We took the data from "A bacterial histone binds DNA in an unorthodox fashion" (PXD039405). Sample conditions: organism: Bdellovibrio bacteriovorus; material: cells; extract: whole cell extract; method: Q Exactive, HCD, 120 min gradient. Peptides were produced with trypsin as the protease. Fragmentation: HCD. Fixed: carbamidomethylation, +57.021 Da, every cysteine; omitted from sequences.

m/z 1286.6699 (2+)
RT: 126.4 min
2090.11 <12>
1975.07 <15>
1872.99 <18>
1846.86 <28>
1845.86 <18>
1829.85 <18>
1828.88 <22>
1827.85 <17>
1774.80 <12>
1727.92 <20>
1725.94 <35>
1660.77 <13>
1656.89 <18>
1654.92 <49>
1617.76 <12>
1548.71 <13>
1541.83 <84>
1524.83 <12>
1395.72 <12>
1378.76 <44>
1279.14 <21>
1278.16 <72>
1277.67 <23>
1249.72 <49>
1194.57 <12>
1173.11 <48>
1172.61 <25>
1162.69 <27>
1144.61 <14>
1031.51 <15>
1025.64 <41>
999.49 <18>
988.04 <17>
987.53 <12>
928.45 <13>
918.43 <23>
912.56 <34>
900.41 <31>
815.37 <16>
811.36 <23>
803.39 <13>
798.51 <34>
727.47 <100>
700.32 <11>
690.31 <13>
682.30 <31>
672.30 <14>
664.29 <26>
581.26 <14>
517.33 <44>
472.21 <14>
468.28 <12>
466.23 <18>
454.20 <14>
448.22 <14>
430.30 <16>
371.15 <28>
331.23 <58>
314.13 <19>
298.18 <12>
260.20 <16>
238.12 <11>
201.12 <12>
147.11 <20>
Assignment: EVGPTDTFALYESHLNAPISVALK
Conf.: almost certain, 99%
PTMs: none
Elemental formula: C117H182N28O37
Matched intensity: 76%
Protein's organism: Bdellovibrio bacteriovorus
Residues whose order the peaks leave open: E1-V2, G3-D6, P18-I19
Ion assignments: 147.11 [y1+]; 201.12 [a2+]; 260.20 [y2+]; 298.18 [int(PIS)]; 314.13 [int(PTD)]; 331.23 [y3+]; 371.15 [int(GPTD)]; 430.30 [y4+]; 466.23 [b5-H2O+]; 468.28 [int(PISVA)]; 517.33 [y5+]; 581.26 [b6-H2O+]; 682.30 [b7-H2O+]; 700.32 [b7+]; 727.47 [y7+]; 798.51 [y8+]; 900.41 [b9-H2O+]; 912.56 [y9+]; 918.43 [b9+]; 987.53 [y18++]; 1025.64 [y10+]; 1031.51 [b10+]; 1162.69 [y11+]; 1172.61 [y22++]; 1173.11 [y22++ M+1]; 1194.57 [b11+]; 1249.72 [y12+]; 1277.67 [precursor-H2O++]; 1278.16 [precursor-NH3++]; 1378.76 [y13+]; 1524.83 [y14-NH3+]; 1541.83 [y14+]; 1654.92 [y15+]; 1660.77 [b15+]; 1725.94 [y16+]; 1774.80 [b16+]; 1827.85 [b17-H2O+]; 1845.86 [b17+]; 1846.86 [b17+ M+1]; 1872.99 [y17+]